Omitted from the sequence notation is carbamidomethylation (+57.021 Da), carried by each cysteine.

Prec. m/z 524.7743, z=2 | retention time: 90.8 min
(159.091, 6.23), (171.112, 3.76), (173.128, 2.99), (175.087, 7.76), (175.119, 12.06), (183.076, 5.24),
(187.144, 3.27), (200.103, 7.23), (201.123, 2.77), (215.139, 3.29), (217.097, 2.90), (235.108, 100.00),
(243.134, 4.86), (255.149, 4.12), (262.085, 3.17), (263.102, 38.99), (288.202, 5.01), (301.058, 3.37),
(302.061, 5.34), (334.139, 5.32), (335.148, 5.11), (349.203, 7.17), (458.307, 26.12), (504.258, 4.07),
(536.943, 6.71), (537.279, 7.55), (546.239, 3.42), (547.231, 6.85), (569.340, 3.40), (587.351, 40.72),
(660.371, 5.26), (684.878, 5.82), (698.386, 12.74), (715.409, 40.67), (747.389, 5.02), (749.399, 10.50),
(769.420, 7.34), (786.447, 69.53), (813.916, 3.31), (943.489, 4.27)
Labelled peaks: 175.119 is y1 | 288.202 is y2 | 458.307 is y4 | 587.351 is y5 | 715.409 is y6 | 786.447 is y7 | 263.102 is b2 | 334.139 is b3 | 569.340 is y5-H2O | 698.386 is y6-NH3 | 349.203 is y6-H2O++ | 769.420 is y7-NH3 | 235.108 is a2 | 171.112 is int(GL) | 200.103 is int(AQ)
Assignment: DFAQEGLLR
Chance of being right: 99%
Theoretical neutral mass: 1047.5349 Da | Precursor mass error: -0.8 ppm | Bond coverage: 6 of 8 | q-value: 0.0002 | Residues whose order the peaks leave open: D1-F2, G6-L7

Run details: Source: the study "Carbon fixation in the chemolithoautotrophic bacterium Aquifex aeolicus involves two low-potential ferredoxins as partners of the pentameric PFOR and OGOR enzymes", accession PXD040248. Material from Aquifex aeolicus was analysed. The sample: strain: VF5; material: cells; medium: SME mineral medium with H2/CO2 and thiosulfate; time: late exponential phase; extract: soluble fraction. Proteins were subjected to digestion with trypsin. Instrument: Q Exactive; fragmentation: HCD.